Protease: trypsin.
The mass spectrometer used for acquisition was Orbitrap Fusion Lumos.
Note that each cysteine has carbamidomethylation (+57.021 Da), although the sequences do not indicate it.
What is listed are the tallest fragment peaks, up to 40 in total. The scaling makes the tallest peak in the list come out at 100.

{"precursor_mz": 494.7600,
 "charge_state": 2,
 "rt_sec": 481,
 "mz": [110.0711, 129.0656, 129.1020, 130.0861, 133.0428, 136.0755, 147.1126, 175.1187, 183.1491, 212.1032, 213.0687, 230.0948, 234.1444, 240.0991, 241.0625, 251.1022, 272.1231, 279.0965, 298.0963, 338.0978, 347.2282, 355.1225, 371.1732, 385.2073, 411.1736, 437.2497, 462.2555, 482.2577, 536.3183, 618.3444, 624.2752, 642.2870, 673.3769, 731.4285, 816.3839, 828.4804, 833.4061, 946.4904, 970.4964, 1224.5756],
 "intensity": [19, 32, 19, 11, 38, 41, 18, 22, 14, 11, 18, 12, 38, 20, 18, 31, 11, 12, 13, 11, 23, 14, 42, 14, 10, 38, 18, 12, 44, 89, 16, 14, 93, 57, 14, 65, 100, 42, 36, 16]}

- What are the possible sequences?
  * CPLGVDISK | 99%

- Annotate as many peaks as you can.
  129.10: y1-18
130.09: y1-17
133.04: a1
147.11: y1
230.09: a2
234.14: y2
272.12: internal-GVD
347.23: y3
371.17: b3
385.21: internal-LGVD
462.26: y4
482.26: internal-PLGVD
618.34: y6
624.28: b6-18
642.29: b6
731.43: y7
828.48: y8

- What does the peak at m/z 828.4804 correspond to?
  It is y8 at m/z 828.4804: the last 8 residues (PLGVDISK), charge 1+.